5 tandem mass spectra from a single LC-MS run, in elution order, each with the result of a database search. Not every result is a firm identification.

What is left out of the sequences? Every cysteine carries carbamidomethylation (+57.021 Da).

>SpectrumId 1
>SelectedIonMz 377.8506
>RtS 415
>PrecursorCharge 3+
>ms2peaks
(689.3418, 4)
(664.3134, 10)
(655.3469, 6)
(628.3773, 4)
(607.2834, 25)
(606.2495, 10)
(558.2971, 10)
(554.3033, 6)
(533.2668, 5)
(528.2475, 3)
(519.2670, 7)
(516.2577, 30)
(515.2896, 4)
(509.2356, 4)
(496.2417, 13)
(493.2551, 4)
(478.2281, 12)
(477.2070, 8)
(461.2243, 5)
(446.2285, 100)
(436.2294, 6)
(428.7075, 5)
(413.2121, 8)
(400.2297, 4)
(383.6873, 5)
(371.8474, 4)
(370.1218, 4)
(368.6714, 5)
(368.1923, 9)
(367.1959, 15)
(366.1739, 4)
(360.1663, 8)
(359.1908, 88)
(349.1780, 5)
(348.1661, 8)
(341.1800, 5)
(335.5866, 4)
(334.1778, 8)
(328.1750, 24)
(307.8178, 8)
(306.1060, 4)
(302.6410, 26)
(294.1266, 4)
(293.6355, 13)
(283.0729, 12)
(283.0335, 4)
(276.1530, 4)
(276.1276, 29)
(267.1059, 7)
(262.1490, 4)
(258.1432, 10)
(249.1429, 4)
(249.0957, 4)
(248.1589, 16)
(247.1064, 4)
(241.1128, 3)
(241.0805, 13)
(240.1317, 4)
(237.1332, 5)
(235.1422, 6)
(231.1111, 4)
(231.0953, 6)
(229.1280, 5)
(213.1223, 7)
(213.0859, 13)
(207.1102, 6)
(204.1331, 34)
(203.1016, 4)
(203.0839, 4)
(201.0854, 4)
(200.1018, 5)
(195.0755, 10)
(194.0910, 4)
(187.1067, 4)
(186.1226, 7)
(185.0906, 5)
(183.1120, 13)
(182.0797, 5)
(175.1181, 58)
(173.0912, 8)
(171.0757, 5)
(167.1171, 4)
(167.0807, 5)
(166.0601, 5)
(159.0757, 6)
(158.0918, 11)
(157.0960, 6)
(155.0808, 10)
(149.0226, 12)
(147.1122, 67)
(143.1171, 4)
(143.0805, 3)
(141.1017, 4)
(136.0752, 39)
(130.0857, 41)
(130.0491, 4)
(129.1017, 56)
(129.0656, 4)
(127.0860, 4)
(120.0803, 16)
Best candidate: EVHE(-18.01)ELHEK
ID confidence: low, 60%
Also possible: E(-18.01)VHEELHEK - very low, 20%; something unlisted - very low, 20%
Assigned peaks under the best match: 147.1122 y(1) | 276.1530 y(2) | 413.2121 y(3) | 207.1102 y(3)²⁺ | 655.3469 y(5) | 328.1750 y(5)²⁺ | 383.6873 y(6)²⁺ | 366.1739 b(3) | 477.2070 b(4) | 606.2495 b(5) | 360.1663 b(6)²⁺ | 428.7075 b(7)²⁺ | 129.1017 y(1)-H2O | 130.0857 y(1)-NH3 | 258.1432 y(2)-H2O | 348.1661 b(3)-H2O | 371.8474 prec-H2O³⁺

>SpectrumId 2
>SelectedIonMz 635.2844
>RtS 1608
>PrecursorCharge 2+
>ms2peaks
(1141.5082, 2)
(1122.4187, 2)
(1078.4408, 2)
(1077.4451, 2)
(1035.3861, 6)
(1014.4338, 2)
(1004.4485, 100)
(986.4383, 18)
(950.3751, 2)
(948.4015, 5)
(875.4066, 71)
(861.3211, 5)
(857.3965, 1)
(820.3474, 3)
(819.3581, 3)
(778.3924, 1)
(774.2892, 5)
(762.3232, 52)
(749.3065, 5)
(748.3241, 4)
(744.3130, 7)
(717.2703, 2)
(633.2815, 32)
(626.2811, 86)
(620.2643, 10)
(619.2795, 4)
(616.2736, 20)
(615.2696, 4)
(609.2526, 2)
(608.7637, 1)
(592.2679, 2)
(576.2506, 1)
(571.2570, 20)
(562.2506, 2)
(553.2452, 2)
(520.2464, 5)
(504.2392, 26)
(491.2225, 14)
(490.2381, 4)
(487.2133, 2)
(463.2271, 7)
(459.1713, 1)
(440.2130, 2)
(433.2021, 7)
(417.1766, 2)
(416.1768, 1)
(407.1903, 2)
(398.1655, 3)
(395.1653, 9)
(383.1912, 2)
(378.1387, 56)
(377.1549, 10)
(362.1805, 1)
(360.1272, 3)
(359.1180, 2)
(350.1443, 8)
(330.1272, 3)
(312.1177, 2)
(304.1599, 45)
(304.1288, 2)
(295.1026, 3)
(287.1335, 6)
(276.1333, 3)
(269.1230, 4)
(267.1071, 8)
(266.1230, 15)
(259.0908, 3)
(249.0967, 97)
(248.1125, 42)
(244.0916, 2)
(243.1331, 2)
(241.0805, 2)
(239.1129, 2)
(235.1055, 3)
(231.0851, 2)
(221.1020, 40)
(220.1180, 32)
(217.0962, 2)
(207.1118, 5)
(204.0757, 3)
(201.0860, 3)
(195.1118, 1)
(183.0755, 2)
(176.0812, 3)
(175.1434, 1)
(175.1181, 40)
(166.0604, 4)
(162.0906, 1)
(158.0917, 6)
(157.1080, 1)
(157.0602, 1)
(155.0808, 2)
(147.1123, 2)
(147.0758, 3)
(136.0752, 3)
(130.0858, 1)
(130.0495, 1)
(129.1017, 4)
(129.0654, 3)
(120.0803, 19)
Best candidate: QHELEEAEER
ID confidence: high, 99%
Also possible: -
Assigned peaks: 175.1181 y(1) | 304.1599 y(2) | 433.2021 y(3) | 504.2392 y(4) | 633.2815 y(5) | 762.3232 y(6) | 875.4066 y(7) | 1004.4485 y(8) | 1141.5082 y(9) | 571.2570 y(9)²⁺ | 266.1230 b(2) | 395.1653 b(3) | 157.1080 y(1)-H2O | 158.0917 y(1)-NH3 | 287.1335 y(2)-NH3 | 416.1768 y(3)-NH3 | 487.2133 y(4)-NH3 | 615.2696 y(5)-H2O | 744.3130 y(6)-H2O | 857.3965 y(7)-H2O | 986.4383 y(8)-H2O | 562.2506 y(9)-H2O²⁺ | 248.1125 b(2)-H2O | 249.0967 b(2)-NH3 | 377.1549 b(3)-H2O | 378.1387 b(3)-NH3 | 490.2381 b(4)-H2O | 491.2225 b(4)-NH3 | 619.2795 b(5)-H2O | 620.2643 b(5)-NH3 | 748.3241 b(6)-H2O | 749.3065 b(6)-NH3 | 819.3581 b(7)-H2O | 820.3474 b(7)-NH3 | 948.4015 b(8)-H2O | 1077.4451 b(9)-H2O | 626.2811 prec-H2O²⁺ | 183.0755 EA-H2O internal | 201.0860 EA internal | 239.1129 HE-CO internal | 241.0805 EE-H2O internal | 243.1331 EL internal | 259.0908 EE internal | 267.1071 HE internal | 312.1177 EEA-H2O internal | 330.1272 EEA internal | 459.1713 EEAE internal | 1078.4408 b(9)-H2O iso1

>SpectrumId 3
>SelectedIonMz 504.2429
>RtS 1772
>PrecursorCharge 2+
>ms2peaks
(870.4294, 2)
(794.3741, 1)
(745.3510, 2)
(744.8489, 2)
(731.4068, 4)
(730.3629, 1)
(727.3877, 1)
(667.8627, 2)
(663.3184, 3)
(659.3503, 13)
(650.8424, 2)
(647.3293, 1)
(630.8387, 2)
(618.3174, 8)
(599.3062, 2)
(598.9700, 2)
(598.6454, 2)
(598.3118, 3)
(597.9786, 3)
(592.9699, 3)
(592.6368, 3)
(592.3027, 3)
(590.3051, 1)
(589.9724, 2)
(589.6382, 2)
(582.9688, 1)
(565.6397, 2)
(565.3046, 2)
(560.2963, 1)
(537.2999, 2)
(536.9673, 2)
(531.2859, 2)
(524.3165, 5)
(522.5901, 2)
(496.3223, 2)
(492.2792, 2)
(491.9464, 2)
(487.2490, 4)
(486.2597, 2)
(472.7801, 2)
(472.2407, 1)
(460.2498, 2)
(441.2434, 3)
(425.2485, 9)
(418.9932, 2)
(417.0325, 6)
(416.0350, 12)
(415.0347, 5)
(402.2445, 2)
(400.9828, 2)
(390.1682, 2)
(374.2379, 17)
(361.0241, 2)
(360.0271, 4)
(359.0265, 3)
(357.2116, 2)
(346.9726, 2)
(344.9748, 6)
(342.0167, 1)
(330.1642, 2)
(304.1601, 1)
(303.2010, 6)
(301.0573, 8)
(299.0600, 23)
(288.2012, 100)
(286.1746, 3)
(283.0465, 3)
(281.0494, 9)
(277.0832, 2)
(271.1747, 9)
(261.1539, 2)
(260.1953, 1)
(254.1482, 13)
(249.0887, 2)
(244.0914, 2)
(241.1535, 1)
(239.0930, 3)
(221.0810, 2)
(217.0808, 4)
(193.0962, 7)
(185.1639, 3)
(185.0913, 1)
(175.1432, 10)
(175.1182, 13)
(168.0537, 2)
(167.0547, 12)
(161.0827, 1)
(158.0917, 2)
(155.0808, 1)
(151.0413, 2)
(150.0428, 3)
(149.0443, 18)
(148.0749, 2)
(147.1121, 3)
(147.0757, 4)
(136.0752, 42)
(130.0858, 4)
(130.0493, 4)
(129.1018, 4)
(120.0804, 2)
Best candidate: M(+15.99)EISELNR
ID confidence: low, 60%
Also possible: something unlisted - low, 40%
Assigned peaks: 175.1182 y(1) | 402.2445 y(3) | 531.2859 y(4) | 618.3174 y(5) | 731.4068 y(6) | 277.0832 b(2) | 390.1682 b(3) | 158.0917 y(1)-NH3 | 249.0887 a(2) | 472.2407 prec-CH4SO²⁺

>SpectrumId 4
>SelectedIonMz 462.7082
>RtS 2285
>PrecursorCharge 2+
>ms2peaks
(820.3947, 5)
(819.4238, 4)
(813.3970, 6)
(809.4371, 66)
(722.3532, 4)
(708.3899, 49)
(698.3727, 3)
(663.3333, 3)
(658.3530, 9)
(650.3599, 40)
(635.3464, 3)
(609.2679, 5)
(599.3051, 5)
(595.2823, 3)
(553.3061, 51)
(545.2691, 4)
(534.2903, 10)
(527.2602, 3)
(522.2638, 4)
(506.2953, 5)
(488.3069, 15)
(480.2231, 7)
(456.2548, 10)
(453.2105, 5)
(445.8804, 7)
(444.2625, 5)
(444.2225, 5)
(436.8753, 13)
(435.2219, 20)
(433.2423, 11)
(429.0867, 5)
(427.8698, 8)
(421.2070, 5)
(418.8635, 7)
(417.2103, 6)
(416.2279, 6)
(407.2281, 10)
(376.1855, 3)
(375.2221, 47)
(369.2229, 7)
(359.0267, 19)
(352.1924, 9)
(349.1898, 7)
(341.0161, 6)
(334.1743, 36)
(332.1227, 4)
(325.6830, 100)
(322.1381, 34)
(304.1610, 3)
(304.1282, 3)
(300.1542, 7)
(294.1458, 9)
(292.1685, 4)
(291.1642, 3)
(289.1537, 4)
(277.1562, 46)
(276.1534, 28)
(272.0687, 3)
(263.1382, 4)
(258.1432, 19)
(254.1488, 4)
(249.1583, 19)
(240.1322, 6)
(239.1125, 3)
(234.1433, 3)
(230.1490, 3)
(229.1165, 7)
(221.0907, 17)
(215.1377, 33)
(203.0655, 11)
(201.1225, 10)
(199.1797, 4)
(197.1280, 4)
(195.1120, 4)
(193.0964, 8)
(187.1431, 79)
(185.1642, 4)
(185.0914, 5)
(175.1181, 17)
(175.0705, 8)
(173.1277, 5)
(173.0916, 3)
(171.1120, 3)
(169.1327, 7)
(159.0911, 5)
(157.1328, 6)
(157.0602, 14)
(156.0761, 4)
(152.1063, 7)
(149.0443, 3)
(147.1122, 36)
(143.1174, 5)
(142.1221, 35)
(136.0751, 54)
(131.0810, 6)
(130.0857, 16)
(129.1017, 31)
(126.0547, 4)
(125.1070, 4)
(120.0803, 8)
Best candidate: SDLEWM(+15.99)K
ID confidence: medium, 75%
Also possible: something unlisted - very low, 25%
Assigned peaks: 147.1122 y(1) | 294.1458 y(2) | 480.2231 y(3) | 609.2679 y(4) | 722.3532 y(5) | 203.0655 b(2) | 129.1017 y(1)-H2O | 130.0857 y(1)-NH3 | 230.1490 y(2)-CH4SO | 416.2279 y(3)-CH4SO | 545.2691 y(4)-CH4SO | 658.3530 y(5)-CH4SO | 175.0705 a(2) | 159.0911 immonium W

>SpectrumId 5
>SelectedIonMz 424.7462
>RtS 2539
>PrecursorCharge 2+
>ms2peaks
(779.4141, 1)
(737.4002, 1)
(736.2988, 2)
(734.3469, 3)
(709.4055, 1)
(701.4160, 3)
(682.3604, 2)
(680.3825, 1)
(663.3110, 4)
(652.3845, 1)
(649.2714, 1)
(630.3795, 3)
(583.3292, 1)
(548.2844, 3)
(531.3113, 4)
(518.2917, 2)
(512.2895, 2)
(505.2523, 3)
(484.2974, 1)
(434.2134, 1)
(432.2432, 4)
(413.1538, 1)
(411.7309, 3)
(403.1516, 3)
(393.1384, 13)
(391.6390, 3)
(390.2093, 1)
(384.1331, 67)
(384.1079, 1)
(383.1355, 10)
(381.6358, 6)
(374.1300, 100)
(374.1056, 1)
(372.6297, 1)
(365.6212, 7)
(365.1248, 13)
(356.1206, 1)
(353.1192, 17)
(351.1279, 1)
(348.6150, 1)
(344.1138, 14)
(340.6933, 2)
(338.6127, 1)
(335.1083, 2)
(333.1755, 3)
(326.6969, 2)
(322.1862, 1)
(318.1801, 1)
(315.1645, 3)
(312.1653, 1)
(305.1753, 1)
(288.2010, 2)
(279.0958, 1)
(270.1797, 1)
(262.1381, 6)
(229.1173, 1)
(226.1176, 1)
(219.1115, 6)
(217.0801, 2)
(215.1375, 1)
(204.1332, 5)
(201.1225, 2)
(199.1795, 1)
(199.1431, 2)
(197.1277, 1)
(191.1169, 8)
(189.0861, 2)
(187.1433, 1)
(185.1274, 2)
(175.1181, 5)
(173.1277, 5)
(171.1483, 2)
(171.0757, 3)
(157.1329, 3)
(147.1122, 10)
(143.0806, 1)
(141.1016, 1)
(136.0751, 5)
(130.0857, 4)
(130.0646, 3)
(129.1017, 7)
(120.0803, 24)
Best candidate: FAVVVEGK
ID confidence: high, 98%
Also possible: -
Assigned peaks: 147.1122 y(1) | 204.1332 y(2) | 333.1755 y(3) | 432.2432 y(4) | 531.3113 y(5) | 630.3795 y(6) | 701.4160 y(7) | 219.1115 b(2) | 318.1801 b(3) | 129.1017 y(1)-H2O | 130.0857 y(1)-NH3 | 315.1645 y(3)-H2O | 191.1169 a(2) | 120.0803 immonium F

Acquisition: The specimen is from Mus musculus. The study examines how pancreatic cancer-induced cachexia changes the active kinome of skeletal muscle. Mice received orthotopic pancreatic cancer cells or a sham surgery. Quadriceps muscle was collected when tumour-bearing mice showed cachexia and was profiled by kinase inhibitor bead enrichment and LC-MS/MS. Quadriceps lysate (1 mg protein) enriched on multiplexed kinase inhibitor beads, then reduced, alkylated and digested with trypsin; C18 cleanup; nanoLC C18 120-min gradient; Orbitrap data-dependent acquisition with HCD. Experimental condition: strain: C57BL/6J; material: quadriceps muscle; extract: multiplexed kinase inhibitor bead enrichment. Protein digestion was performed with trypsin. The peptide ions were fragmented by HCD; the mass spectrometer was Q Exactive HF.